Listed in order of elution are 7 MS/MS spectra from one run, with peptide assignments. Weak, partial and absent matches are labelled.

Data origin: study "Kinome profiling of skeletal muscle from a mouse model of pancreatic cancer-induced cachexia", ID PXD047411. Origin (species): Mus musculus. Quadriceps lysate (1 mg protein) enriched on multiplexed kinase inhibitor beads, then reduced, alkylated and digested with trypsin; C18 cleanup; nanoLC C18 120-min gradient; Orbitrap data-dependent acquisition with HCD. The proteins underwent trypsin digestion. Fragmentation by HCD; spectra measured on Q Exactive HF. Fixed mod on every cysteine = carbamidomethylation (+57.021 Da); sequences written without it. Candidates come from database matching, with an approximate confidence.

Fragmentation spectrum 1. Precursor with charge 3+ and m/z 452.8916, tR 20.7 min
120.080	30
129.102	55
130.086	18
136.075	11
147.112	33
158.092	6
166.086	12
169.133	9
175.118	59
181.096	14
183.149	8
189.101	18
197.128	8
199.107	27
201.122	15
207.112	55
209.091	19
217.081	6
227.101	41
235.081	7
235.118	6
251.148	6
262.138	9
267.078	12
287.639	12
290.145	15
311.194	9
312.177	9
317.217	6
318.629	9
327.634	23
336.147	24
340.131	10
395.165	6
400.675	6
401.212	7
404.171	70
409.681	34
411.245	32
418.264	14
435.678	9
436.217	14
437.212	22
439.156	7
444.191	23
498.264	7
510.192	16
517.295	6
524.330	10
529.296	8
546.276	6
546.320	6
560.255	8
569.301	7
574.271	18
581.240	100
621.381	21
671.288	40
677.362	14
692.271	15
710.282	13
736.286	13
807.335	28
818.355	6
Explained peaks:
y1 +R 175.118
y2 +H 312.177
y3 +V 411.245
y4 +I 524.330
y5 +P 621.381
y5++ 311.194
b4 439.156
b5 +A 510.192
b7 +PE 736.286
y1-NH3 158.092
a2 217.081
Interpretation: DEGHAPEPIVHR
P(correct): 99%

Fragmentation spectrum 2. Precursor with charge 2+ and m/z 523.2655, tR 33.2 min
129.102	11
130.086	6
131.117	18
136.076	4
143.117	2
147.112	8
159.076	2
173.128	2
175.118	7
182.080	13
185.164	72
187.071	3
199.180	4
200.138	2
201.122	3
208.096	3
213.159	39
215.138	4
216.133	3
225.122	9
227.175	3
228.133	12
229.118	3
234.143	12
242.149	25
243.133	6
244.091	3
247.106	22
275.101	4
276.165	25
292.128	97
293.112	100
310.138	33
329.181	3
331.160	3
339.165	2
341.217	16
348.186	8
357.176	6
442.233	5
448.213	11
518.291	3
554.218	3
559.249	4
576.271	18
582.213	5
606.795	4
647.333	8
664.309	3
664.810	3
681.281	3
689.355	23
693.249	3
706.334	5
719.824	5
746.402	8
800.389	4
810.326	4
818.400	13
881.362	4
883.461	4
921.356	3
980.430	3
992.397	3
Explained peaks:
y1 +R 175.118
y2 +T 276.165
y4 +GD 448.213
y5 +Q 576.271
y6 +L 689.355
y7 +E 818.400
b3 +GGL 228.133
b4 +E 357.176
y5-NH3 559.249
y7-H2O 800.389
b4-H2O 339.165
a3 200.138
a4 329.181
Interpretation: GGLELQGDTR
P(correct): 99%

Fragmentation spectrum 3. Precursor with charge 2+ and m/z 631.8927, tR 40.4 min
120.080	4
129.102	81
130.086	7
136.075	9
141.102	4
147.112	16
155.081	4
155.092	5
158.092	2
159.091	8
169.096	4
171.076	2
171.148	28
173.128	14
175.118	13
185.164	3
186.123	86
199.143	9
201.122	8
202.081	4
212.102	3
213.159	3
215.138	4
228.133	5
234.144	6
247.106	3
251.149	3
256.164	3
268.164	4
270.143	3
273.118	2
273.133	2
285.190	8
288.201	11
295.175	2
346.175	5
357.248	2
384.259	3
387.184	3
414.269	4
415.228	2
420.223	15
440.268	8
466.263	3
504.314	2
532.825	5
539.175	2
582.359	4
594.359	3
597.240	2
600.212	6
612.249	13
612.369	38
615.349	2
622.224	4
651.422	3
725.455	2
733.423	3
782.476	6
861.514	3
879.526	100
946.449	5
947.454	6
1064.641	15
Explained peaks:
y1 +K 147.112
y3 +PI 357.248
y4 +G 414.269
y6 +PT 612.369
y7 +I 725.455
y8 +G 782.476
y9 +P 879.526
y9++ 440.268
y10++ +K 504.314
y11 +G 1064.641
y11++ 532.825
y12++ +V 582.359
b2 +VV 199.143
b3 +G 256.164
b4 +K 384.259
b7 +PGI 651.422
y1-H2O 129.102
y1-NH3 130.086
y6-H2O 594.359
y9-H2O 861.514
a2 171.148
int(PG) 155.081
int(GK) 186.123
int(PGI) 268.164
int(VGK) 285.190
int(PGIPT) 466.263
Interpretation: VVGKPGIPTGPIK
P(correct): 99%

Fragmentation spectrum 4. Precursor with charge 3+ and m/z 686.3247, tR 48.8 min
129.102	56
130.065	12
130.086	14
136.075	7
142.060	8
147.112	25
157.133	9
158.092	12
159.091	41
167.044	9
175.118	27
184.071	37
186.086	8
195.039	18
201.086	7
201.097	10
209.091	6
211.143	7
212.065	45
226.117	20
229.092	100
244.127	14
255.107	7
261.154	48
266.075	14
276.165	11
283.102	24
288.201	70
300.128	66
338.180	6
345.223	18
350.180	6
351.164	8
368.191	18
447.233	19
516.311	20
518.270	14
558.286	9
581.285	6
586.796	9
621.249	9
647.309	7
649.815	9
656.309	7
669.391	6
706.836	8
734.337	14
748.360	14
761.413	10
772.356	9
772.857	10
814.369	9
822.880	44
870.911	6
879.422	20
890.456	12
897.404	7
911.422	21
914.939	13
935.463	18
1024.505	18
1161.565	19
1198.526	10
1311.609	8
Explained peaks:
y1 +K 147.112
y2 +N 261.154
y3 +W 447.233
y4 +A 518.270
y5 +E 647.309
y6 +T 748.360
y7 +Y 911.422
y8 +L 1024.505
y9 +H 1161.565
y9++ 581.285
y10++ +H 649.815
y11++ +N 706.836
y12++ +M 772.356
y13++ +T 822.880
y14++ +I 879.422
y15++ +A 914.939
b2 +NN 229.092
b3 +A 300.128
y1-H2O 129.102
y1-NH3 130.086
y2-NH3 244.127
y13-NH3++ 814.369
y14-NH3++ 870.911
b2-NH3 212.065
b3-NH3 283.102
a2 201.097
int(NA-CO) 158.092
int(NA) 186.086
int(EA) 201.086
imm(Y) 136.075
imm(W) 159.091
y12++ isotope 772.857
Interpretation: NNAITMNHHLYTEAWNK
P(correct): 99%

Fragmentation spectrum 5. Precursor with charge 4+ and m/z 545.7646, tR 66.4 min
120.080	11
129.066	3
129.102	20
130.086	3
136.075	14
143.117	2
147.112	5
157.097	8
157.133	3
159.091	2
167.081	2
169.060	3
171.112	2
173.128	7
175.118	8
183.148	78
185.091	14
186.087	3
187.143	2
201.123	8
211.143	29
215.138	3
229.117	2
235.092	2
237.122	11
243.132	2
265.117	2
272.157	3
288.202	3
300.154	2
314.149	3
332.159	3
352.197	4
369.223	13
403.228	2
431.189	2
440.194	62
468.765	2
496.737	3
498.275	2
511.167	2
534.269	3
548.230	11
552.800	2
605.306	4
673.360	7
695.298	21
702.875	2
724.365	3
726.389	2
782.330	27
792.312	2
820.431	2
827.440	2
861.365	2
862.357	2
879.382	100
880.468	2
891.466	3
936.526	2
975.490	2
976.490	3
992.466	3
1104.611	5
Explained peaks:
y1 +R 175.118
y4 +SHV 498.275
y6 +DL 726.389
y8 +PL 936.526
y8++ 468.765
y10 +PA 1104.611
y15++ 827.440
b2 +TY 265.117
a2 237.122
imm(Y) 136.075
Interpretation: TYMMSNGYKPAPLDLSHVR
P(correct): 90%
Another precursor seems to contribute: GQDDLKEQLAMVER, charge 3, m/z 544.61; its peaks: b2 186.087, y3 403.228, y4 534.269, y5 605.306, y8 975.490

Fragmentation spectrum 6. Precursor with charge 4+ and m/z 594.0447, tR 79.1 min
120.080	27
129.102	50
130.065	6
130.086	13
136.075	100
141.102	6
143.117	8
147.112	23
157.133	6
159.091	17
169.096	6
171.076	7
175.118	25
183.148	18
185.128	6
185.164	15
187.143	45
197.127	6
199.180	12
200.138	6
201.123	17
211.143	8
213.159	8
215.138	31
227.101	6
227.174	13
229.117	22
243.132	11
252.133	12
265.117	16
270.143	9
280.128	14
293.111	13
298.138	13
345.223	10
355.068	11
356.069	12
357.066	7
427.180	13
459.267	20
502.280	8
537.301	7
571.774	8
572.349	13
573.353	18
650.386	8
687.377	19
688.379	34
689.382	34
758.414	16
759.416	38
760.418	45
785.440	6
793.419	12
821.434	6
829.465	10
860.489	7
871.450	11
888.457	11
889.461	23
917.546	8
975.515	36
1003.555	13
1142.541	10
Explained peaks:
y1 +R 175.118
y10 1142.541
y10++ 571.774
b2 +YE 293.111
b6 689.382
a2 265.117
imm(Y) 136.075
Interpretation: YEVLALLYHEPPEDDKASQR
P(correct): 60%

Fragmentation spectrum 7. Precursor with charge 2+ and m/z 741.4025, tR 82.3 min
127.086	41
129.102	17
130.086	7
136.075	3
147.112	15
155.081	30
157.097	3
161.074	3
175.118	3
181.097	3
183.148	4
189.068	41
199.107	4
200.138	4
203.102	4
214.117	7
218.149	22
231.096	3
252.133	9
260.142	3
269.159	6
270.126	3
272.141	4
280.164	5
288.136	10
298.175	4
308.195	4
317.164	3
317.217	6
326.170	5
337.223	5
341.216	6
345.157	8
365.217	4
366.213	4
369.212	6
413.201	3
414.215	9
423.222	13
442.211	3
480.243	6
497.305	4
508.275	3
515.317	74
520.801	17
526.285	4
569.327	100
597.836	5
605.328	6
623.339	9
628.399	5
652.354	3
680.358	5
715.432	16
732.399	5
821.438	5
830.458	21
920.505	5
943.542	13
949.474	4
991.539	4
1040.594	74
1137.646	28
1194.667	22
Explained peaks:
y1 +K 147.112
y2 +A 218.149
y3 +V 317.217
y5 +PT 515.317
y6 +I 628.399
y7 +S 715.432
y8 +D 830.458
y9 +L 943.542
y10 +P 1040.594
y10++ 520.801
y11 +P 1137.646
y11++ 569.327
y12 +G 1194.667
y12++ 597.836
b2 +MG 189.068
b3 +V 288.136
b4 +G 345.157
b5 +P 442.211
y1-H2O 129.102
y1-NH3 130.086
y2-H2O 200.138
y5-H2O 497.305
b3-H2O 270.126
b10-H2O 949.474
a2 161.074
a3 260.142
a4 317.164
a5 414.215
parent-H2O++ 732.399
int(GP-CO) 127.086
int(GP) 155.081
int(GV) 157.097
int(PT-H2O) 181.097
int(PT) 199.107
int(GVG) 214.117
int(GPP) 252.133
int(SIP-H2O) 280.164
int(SIP) 298.175
int(PPL) 308.195
int(PLD) 326.170
int(GPPL) 365.217
int(PTVA) 369.212
int(PLDS) 413.201
int(PPLD) 423.222
int(PLDSI) 526.285
int(PPLDSI) 623.339
Interpretation: MGVGPPLDSIPTVAK
P(correct): 99%